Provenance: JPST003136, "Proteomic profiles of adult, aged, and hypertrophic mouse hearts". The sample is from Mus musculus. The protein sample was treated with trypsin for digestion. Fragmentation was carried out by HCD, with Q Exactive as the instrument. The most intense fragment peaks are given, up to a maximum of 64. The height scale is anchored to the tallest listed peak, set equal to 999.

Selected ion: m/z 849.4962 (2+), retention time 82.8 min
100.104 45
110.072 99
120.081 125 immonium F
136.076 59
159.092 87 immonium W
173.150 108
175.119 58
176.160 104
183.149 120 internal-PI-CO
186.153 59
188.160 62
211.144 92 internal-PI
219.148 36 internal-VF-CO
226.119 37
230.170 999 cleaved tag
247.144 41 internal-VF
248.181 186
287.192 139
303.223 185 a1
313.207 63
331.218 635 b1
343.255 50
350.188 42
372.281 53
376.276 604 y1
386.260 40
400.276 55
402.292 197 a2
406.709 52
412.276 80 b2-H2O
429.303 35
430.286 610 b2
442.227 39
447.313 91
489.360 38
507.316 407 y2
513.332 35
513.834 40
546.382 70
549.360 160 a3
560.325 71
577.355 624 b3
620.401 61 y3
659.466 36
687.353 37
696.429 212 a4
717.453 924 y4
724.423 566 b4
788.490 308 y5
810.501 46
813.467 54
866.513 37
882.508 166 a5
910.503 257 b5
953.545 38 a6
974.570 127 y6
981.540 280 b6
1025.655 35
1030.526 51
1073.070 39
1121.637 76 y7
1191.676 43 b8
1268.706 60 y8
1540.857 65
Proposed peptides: {"[TMT6plex]-TVFFWAPIMK[TMT6plex]": "99%"}
Mods: a TMT 6/10/11-plex tag on the N-terminus and a TMT 6/10/11-plex tag on K10; Molecular formula: C79[13C]8H130N14[15N]2O16S; Calculated monoisotopic mass: 1696.9781 Da; Precursor error: -0.1 ppm; Backbone bonds with an ion: 9 of 9; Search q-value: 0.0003; Protein match: Mitochondrial pyruvate carrier 2 (Mpc2, Q9D023); Residues: 40-49; Measured neutral mass: 1696.978 Da; Residues the ladder does not order: none